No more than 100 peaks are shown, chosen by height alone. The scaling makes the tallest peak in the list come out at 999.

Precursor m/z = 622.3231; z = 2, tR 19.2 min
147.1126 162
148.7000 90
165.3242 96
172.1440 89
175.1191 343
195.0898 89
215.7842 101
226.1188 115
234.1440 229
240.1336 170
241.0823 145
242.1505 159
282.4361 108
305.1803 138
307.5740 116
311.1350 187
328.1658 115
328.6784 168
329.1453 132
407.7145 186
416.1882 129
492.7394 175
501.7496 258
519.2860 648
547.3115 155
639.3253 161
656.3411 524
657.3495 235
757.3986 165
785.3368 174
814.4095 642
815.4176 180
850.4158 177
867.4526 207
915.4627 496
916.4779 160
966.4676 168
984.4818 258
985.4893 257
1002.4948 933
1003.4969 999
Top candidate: GAISTGTHGSSLR 99%
PTMs: none; Matched intensity: 68%; Cleavages seen: 7 of 12; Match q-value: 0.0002; Taxon: Madurella mycetomatis; Peptide ends: one end was not made by the enzyme; Order not shown by the fragments: G1-I3, G9-L12
What each peak is:
175.1191 → y1
519.2860 → y5
656.3411 → y6
328.6784 → y6++
757.3986 → y7
814.4095 → y8
407.7145 → y8++
915.4627 → y9
1002.4948 → y10
501.7496 → y10++
242.1505 → b3
639.3253 → y6-NH3
984.4818 → y10-H2O
492.7394 → y10-H2O++
657.3495 → y6 isotope
815.4176 → y8 isotope
985.4893 → y10-H2O isotope
1003.4969 → y10 isotope

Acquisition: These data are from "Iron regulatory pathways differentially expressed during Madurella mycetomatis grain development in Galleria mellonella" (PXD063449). This sample is of Madurella mycetomatis origin. Conditions of this sample: strain: MM55; material: mycelia; treatment: iron limitation; time: 7 days; medium: iron-deplete yeast nitrogen base with glucose and glutamine, pH 6.5; extract: SDS lysate, FASP tryptic digest. The sample was digested using trypsin. MS/MS on Q Exactive, fragmentation by HCD.